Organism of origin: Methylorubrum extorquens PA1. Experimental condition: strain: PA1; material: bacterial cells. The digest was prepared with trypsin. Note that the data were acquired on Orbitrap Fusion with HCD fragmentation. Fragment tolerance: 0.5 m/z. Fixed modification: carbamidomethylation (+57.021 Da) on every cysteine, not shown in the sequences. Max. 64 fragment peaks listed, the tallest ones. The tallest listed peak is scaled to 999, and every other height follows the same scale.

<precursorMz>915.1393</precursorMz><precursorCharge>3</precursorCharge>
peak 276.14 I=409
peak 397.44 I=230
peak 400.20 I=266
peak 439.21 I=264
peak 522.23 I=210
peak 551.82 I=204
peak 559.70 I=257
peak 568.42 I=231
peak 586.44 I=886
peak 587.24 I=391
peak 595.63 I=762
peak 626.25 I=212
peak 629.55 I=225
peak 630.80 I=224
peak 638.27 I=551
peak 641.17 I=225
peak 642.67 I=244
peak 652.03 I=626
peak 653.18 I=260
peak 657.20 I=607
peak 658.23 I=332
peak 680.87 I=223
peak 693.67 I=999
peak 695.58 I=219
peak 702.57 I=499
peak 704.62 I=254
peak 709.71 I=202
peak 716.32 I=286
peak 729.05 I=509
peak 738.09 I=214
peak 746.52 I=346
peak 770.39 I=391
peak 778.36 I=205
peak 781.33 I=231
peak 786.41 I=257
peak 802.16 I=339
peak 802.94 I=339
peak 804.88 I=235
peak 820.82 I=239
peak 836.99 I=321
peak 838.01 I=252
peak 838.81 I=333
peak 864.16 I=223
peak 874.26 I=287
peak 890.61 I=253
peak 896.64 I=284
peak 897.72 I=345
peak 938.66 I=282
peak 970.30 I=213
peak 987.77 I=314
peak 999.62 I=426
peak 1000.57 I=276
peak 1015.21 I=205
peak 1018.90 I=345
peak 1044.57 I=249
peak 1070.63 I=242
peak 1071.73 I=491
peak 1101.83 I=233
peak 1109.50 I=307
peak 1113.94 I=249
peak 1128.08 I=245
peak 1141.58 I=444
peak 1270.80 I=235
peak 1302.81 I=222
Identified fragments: 276.14 y2 +TR, 439.21 y3 +Y, 586.44 y4 +F, 657.20 y5 +A, 770.39 y6 +L, 999.62 y8 +DN, 1141.58 y10 +AA, 778.36 y14 2+, 781.33 b7, 559.70 b10 2+ +HVT, 595.63 b11 2+ +A, 1302.81 b12 +I, 652.03 b12 2+, 702.57 b13 2+ +T, 738.09 b14 2+ +A, 802.16 b15 2+ +Q, 987.77 b19 2+, 626.25 b6-H2O, 729.05 b14-H2O 2+, 864.16 y16 2+ or b17-H2O 2+, 1070.63 y9 or b21-H2O 2+, 658.23 y5 13C, 1000.57 y8 13C
Proposed sequence: MQLTGLHHVTAITAQAADNLAFYTR
Estimated confidence: high, 99%
Next best: none
Modified residues: none; Elemental formula: C121H191N35O36S; Monoisotopic mass: 2742.3912 Da; Intensity explained: 43%; Backbone bonds with an ion: 13 of 24; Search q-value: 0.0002; Neutral mass: 2742.396 Da